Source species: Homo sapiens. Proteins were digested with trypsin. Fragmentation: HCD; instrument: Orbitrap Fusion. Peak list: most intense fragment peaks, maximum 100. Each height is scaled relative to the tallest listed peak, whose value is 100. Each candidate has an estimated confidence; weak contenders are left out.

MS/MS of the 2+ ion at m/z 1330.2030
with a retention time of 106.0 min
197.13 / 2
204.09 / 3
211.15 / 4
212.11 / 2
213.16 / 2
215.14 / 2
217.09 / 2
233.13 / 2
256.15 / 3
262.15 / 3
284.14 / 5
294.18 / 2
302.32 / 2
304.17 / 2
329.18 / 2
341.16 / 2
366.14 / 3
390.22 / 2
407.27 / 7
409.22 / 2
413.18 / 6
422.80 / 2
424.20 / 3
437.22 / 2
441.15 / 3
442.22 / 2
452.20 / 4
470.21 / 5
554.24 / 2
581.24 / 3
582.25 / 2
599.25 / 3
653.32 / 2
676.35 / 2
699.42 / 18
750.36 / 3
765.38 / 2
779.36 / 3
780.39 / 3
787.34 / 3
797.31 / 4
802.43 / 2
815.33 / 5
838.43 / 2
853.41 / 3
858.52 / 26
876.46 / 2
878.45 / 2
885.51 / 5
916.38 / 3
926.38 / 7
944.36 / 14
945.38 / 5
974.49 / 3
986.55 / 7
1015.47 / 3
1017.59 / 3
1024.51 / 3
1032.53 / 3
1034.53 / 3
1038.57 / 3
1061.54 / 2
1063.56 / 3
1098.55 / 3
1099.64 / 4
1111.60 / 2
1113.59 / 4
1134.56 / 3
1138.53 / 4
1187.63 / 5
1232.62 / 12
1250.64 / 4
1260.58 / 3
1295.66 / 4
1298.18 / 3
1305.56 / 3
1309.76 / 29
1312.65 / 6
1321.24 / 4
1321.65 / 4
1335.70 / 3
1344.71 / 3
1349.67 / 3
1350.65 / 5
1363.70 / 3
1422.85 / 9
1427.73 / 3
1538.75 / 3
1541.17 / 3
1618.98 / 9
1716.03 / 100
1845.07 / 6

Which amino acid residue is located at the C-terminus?
Arginine, i.e. R.

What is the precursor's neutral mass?
That works out to 2658.391 Da: (m/z − 1.00728) × 2.

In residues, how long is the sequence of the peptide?
The peptide has 23 residues.

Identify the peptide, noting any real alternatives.
SEEEGPWEPPVLPILTWPVLQSR
Certainty: firm, 99%

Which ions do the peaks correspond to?
197.13 (internal PV), 211.15 (internal LP), 213.16 (internal VL), 215.14 (internal LT), 217.09 (b2), 256.15 (internal PW-CO), 262.15 (y2), 284.14 (internal PW), 294.18 (internal PPV), 329.18 (internal LQS), 341.16 (internal GPW), 390.22 (y3), 407.27 (internal PPVL), 413.18 (internal PWE), 470.21 (internal EGPW), 699.42 (y6), 787.34 (a7), 797.31 (b7-H2O), 815.33 (b7), 858.52 (y15++), 885.51 (y7), 926.38 (b8-H2O), 944.36 (b8), 986.55 (y8), 1099.64 (y9), 1309.76 (y11), 1350.65 (b12), 1422.85 (y12), 1618.98 (y14), 1716.03 (y15), 1845.07 (y16)

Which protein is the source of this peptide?
Protein deacetylase HDAC6 (HDAC6, Q9UBN7), residues 458 to 480.

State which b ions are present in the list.
b2, b7, b8 and b12.

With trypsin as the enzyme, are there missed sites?
None.

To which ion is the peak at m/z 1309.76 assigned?
Assignment for m/z 1309.76: y11, i.e. the last 11 residues (PILTWPVLQSR), charge 1+.